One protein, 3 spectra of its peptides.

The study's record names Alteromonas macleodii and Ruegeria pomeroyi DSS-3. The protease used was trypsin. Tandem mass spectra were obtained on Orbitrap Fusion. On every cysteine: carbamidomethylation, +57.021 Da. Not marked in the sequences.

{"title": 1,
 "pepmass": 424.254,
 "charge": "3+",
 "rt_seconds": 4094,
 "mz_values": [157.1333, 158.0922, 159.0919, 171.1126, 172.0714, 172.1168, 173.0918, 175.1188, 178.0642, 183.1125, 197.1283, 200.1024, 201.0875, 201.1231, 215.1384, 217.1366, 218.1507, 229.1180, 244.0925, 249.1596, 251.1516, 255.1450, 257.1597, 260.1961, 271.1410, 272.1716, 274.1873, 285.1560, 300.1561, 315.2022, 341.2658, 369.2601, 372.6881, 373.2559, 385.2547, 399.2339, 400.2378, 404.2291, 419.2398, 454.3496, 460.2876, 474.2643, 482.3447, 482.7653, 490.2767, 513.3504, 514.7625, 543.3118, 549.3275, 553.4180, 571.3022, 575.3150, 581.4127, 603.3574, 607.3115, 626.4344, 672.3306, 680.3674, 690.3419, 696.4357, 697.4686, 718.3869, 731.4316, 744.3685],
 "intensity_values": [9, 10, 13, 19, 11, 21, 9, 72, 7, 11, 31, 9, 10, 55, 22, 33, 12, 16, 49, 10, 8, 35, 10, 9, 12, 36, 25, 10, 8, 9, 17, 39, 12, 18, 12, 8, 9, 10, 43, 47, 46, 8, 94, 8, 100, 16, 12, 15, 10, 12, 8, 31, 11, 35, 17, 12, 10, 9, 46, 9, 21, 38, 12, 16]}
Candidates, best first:
1. RVILVDDSVVR | 0.99
Fragment annotation:
490.2767,b9-H2O²⁺
482.3447,b4
175.1188,y1
454.3496,a4
460.2876,y4
690.3419,y6
369.2601,b3
575.3150,y5
274.1873,y2
373.2559,y3
341.2658,a3
553.4180,a5
581.4127,b5
257.1597,y2-NH3
158.0922,y1-NH3
672.3306,y6-H2O
696.4357,b6
Likely interfering peptide: AVEAAQALKLPR [z=3] - b2 171.1126, y2 272.1716, b3 300.1561, y3 385.2547, y4 513.3504, y5 626.4344, y6 697.4686

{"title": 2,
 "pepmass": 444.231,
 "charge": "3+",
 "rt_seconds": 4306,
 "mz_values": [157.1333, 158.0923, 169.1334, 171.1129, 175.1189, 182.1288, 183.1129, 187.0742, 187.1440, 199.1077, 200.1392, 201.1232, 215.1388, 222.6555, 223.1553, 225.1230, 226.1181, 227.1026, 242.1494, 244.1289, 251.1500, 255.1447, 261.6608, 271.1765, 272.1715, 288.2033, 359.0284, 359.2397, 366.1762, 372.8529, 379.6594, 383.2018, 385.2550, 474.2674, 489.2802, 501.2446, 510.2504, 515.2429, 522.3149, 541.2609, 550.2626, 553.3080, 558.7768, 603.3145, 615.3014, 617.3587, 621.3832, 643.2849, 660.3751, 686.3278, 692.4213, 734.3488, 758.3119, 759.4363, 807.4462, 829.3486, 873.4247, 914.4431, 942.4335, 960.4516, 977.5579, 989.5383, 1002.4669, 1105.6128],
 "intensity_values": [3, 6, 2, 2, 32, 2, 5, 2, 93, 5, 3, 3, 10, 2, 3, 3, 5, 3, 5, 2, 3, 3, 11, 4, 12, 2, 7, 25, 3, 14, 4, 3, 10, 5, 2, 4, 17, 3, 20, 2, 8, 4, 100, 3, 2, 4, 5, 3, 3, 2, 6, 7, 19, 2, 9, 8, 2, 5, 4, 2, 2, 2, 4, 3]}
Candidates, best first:
1. TIPERMEDALR | 0.99
Fragment annotation:
558.7768,y9²⁺
187.1440,a2
175.1189,y1
359.2397,y3
758.3119,internal PERMED
510.2504,y8²⁺
372.8529,y9³⁺
215.1388,b2
550.2626,y9-NH3²⁺
734.3488,y6
158.0923,y1-NH3
474.2674,y4
199.1077,internal PE-CO
271.1765,y2-NH3
501.2446,y8-H2O²⁺
1002.4669,y8-NH3
643.2849,internal PERME
603.3145,y5
383.2018,internal PER
227.1026,internal PE
288.2033,y2
873.4247,y7-NH3
Likely interfering peptide: IQVSDKGAGIDAVHLPR [z=4] - b2 242.1494, y2 272.1715, y3 385.2550, y4 522.3149, y5 621.3832, y6 692.4213, y7 807.4462, y9 977.5579, y11 1105.6128

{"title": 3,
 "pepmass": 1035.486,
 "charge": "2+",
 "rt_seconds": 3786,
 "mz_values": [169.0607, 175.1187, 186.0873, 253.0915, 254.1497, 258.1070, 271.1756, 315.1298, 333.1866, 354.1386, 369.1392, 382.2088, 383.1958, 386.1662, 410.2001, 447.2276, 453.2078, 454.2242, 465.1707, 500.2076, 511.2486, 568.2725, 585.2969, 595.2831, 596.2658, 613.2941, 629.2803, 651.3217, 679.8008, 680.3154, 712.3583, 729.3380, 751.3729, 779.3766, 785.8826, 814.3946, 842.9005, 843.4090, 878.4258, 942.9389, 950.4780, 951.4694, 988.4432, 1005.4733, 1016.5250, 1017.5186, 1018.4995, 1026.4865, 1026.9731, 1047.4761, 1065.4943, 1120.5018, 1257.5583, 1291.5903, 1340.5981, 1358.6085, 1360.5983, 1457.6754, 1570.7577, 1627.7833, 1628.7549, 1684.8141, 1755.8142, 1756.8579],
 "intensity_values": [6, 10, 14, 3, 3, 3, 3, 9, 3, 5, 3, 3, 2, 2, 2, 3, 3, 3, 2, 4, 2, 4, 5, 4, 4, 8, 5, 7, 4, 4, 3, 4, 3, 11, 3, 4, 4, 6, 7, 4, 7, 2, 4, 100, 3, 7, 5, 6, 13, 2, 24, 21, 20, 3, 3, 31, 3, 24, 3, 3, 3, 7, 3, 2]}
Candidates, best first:
1. GQEAGGIVTHDPEQGFNSAR | 0.99
Fragment annotation:
1005.4733,y9
1358.6085,y12
1457.6754,y13
1065.4943,b11
1120.5018,y10
1257.5583,y11
186.0873,b2
1026.9731,p-NH3²⁺
779.3766,y7
175.1187,y1
315.1298,b3
613.2941,b7
878.4258,y17²⁺
651.3217,y6
1684.8141,y16
950.4780,b10
843.4090,y16²⁺ iso1
1026.4865,p-H2O²⁺
169.0607,b2-NH3
629.2803,y11²⁺
585.2969,a7
354.1386,internal THD
942.9389,y18²⁺
988.4432,y9-NH3
842.9005,y16²⁺
729.3380,y13²⁺
596.2658,b7-NH3
500.2076,b6
679.8008,y12²⁺
814.3946,y15²⁺
595.2831,b7-H2O
333.1866,y3
712.3583,b8
453.2078,internal VTHD
447.2276,y4
1627.7833,y15
785.8826,y14²⁺
1291.5903,b13
369.1392,b4-NH3
253.0915,internal HD
258.1070,internal QE
1570.7577,y14
1340.5981,y12-H2O
386.1662,b4
1047.4761,b11-H2O

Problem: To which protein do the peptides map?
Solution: Amidophosphoribosyltransferase (purF, Q5LQ19, Ruegeria pomeroyi).

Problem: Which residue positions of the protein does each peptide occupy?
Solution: GQEAGGIVTHDPEQGFNSAR (47-66), TIPERMEDALR (166-176), RVILVDDSVVR (365-375).

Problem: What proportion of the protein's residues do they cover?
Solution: A total of 42 of 490 residues (9%).